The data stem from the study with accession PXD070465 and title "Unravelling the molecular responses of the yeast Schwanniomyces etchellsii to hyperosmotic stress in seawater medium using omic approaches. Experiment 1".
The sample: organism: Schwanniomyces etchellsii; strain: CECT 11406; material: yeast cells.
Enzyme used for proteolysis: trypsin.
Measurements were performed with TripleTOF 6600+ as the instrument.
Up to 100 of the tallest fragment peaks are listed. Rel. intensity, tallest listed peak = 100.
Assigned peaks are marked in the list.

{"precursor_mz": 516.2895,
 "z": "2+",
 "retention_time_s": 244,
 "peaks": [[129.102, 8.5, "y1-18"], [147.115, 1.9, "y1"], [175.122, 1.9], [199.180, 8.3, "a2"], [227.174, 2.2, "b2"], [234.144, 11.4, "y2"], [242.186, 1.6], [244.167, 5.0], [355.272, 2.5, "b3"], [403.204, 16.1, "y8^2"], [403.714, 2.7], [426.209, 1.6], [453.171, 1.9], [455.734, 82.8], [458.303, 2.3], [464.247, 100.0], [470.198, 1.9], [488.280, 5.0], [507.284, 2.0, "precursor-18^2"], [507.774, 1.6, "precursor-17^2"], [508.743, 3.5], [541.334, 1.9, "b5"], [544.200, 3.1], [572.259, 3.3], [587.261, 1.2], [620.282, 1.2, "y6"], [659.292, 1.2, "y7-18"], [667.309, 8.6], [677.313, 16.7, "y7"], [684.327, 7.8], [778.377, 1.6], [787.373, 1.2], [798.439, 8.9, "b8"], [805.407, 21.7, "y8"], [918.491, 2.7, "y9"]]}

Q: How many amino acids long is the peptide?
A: The peptide has 10 residues.

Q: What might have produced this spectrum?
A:
1) LIKGEAADSK (99%)

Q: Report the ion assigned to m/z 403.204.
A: Ion y8^2 is the peak at m/z 403.204: the last 8 residues (KGEAADSK), charge 2+.